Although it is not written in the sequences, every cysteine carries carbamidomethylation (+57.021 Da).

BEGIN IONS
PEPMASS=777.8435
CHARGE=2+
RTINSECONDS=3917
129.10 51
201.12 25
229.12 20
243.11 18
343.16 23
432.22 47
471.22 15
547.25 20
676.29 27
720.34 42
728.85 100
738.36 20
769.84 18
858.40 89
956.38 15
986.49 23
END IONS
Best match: DLNQKS(ph)IEDQER
Confidence: very strong, 99%
Could also be: none
Modified residues: phosphorylation on S6
Chemical formula: C59H100N19O28P
Intensity explained: 84%
Bonds covered: 8 of 11
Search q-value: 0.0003
Protein match: Endoribonuclease dcr-1 (dcr-1, P34529)
Location: 1078-1089
Stretches of unproven order: S6-I7, Q10-R12
Fragment annotation:
201.12,a2
229.12,b2
243.11,NQ internal
343.16,b3
432.22,y3
471.22,b4
547.25,y4
676.29,y5
720.34,y11++
728.85,precursor-H3PO4++
858.40,y7-H3PO4
956.38,y7
986.49,y8-H3PO4

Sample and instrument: The biological source of the sample is Caenorhabditis elegans. Recorded for this sample: material: whole animals, neuronal proteins labelled by TurboID; genotype: pan-neuronal pkc-1(A160E) gain of function; pan-neuronal TurboID; time: young adult; extract: streptavidin-enriched proteins, phosphopeptides. The digestion used trypsin. Fragmentation by HCD; spectra measured on Q Exactive HF.